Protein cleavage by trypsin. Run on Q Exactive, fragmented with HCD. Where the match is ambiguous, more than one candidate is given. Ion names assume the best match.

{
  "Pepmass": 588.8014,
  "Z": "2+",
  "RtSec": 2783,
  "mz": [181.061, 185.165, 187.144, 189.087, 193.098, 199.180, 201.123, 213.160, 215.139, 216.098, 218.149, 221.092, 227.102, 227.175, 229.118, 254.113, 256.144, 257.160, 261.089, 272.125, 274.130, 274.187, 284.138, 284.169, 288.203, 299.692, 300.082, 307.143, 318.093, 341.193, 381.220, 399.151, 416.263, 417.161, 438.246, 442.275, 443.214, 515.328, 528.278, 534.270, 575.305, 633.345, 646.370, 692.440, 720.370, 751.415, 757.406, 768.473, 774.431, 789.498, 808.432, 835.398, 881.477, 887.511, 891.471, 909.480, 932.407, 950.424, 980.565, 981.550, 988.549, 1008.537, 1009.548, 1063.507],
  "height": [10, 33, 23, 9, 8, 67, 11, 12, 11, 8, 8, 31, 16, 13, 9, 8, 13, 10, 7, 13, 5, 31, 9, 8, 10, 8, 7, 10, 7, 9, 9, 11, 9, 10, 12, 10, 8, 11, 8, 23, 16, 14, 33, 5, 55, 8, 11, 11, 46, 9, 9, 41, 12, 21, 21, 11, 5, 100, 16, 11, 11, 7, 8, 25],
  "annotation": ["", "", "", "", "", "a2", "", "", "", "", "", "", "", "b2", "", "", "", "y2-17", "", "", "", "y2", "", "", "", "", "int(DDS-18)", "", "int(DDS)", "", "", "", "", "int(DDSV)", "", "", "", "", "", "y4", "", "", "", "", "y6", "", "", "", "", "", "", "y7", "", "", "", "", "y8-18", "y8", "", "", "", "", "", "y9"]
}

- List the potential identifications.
  1. LLDDSVMEVR: 0.99

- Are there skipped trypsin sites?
  No missed cleavages.

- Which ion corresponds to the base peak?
  It is y8 at m/z 950.424: the last 8 residues (DDSVMEVR), charge 1+.

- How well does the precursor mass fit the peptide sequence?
  Compared with the calculated m/z (588.8001), the error amounts to +2.2 ppm.